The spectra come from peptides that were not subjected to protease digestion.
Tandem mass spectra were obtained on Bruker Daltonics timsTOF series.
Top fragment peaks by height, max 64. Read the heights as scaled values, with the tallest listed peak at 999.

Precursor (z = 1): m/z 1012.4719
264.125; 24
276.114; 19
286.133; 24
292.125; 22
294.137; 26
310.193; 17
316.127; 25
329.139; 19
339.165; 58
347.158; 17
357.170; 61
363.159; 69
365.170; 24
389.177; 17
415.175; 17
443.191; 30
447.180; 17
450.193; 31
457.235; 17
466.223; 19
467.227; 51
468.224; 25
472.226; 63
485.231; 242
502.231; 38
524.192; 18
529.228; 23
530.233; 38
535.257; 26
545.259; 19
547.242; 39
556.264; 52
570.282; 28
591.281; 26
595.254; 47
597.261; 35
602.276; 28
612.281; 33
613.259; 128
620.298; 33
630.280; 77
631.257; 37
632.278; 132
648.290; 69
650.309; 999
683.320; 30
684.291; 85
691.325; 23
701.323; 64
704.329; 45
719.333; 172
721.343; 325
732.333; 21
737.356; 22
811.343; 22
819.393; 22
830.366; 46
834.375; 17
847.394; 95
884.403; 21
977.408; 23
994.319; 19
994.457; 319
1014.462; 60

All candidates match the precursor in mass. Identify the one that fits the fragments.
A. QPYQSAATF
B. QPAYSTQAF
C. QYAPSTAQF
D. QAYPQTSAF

Answer: C
b and y ions matched in the spectrum: 3 for A, 6 for B, 12 for C and 4 for D.

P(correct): 0.99
Annotation: a2+ = 264.13; PST internal = 286.13; b2+ = 292.13; y2+ = 294.14; APST internal = 357.17; b3+ = 363.16; y3+ = 365.17; b4-NH3+ = 443.19; y4+ = 466.22; PSTAQ internal = 485.23; b5-H2O+ = 529.23; y5-H2O+ = 535.26; b5+ = 547.24; a6+ = 620.30; b6-H2O+ = 630.28; b6-NH3+ = 631.26; y6-H2O+ = 632.28; b6+ = 648.29; y6+ = 650.31; a7+ = 691.33; b7-H2O+ = 701.32; y7-NH3+ = 704.33; b7+ = 719.33; y7+ = 721.34; a8+ = 819.39; b8-NH3+ = 830.37; b8+ = 847.39; y8+ = 884.40; precursor-H2O+ = 994.46